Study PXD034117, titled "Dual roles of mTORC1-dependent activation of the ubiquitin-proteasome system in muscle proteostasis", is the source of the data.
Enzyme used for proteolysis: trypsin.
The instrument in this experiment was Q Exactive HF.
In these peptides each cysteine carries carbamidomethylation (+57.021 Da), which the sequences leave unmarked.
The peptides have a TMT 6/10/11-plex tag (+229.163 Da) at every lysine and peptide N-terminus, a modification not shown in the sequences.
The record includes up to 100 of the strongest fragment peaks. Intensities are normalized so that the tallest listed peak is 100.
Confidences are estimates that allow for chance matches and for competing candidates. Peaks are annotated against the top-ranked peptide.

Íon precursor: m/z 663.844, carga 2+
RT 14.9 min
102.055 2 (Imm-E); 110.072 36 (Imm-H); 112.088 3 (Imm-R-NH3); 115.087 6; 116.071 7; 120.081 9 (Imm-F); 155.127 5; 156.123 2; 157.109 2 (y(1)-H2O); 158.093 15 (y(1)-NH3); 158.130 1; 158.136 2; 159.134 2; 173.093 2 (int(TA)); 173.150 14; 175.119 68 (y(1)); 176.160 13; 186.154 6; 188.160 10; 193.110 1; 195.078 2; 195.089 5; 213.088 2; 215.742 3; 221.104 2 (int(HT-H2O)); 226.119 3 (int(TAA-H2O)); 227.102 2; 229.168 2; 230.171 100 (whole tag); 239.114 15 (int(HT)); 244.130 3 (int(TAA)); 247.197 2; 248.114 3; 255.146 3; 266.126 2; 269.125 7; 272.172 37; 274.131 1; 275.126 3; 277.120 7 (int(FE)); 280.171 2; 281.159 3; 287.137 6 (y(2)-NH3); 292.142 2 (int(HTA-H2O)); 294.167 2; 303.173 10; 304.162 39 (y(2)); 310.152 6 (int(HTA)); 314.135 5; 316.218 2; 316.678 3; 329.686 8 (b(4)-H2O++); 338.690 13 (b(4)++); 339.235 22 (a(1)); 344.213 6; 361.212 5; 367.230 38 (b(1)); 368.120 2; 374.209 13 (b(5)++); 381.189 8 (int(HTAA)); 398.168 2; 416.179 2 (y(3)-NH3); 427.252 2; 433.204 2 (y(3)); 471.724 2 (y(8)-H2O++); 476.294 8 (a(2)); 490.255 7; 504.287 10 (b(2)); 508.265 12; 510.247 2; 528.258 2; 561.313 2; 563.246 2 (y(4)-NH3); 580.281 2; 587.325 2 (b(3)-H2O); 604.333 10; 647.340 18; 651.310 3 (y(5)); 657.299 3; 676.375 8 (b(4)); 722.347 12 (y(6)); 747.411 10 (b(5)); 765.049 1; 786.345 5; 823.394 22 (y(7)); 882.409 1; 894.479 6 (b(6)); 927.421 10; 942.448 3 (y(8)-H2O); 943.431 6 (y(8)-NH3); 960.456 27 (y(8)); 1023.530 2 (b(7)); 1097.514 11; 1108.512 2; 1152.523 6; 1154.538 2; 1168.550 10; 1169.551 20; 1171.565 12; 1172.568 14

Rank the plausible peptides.
HHTAAFEER
Confidence: 0.99

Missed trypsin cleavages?
Zero.

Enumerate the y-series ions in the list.
y1, y2, y3, y5, y6, y7 and y8.